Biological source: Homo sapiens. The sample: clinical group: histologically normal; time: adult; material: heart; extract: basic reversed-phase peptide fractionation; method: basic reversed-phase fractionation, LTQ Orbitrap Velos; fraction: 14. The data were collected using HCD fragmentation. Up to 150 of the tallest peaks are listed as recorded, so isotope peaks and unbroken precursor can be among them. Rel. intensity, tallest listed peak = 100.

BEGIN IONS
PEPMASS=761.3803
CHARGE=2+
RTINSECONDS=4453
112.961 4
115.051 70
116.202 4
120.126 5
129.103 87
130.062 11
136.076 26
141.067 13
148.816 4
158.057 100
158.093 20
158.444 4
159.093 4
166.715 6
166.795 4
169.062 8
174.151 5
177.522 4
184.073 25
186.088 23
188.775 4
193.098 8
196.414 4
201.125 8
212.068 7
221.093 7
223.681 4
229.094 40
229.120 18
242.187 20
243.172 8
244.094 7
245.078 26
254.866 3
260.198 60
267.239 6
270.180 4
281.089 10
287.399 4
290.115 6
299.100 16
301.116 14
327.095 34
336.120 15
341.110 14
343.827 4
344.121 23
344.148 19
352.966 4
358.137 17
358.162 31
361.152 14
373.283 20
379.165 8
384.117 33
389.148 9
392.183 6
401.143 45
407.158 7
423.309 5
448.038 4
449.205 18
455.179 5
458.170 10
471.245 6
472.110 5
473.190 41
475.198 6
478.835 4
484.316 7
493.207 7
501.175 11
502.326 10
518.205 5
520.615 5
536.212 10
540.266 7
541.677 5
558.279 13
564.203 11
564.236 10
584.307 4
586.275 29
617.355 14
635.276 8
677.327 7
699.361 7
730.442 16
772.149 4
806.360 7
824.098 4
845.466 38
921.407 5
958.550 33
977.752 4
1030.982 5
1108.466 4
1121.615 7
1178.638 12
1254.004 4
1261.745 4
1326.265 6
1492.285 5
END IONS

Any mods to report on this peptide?
Yes, the peptide is modified: carbamylation on the N-terminus.

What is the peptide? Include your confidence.
[Carbamyl]-NADGYIDLDELKI, very high, 99%

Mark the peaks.
b1 (158.057), y2 (260.198), b4 (401.143), int DLDE (473.190), b2 (229.094), y7 (845.466), b3-NH3 (327.095), y8 (958.550), b4-NH3 (384.117), int LDE (358.162), immonium Y (136.076), b3 (344.121), y2-H2O (242.187), y3 (373.283), int DLD (344.148), int DGYI (449.205), y6 (730.442), int DGY (336.120), y5 (617.355), y10 (1178.638), b5 (564.203), a1 (130.062), y4 (502.326), a5 (536.212), y2-NH3 (243.172), int ADG (244.094), y4-H2O (484.316), y9 (1121.615), int ADGY (407.158), b2-NH3 (212.068), int YID (392.183), int LDEL (471.245)

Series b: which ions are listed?
b1, b2, b3, b4 and b5.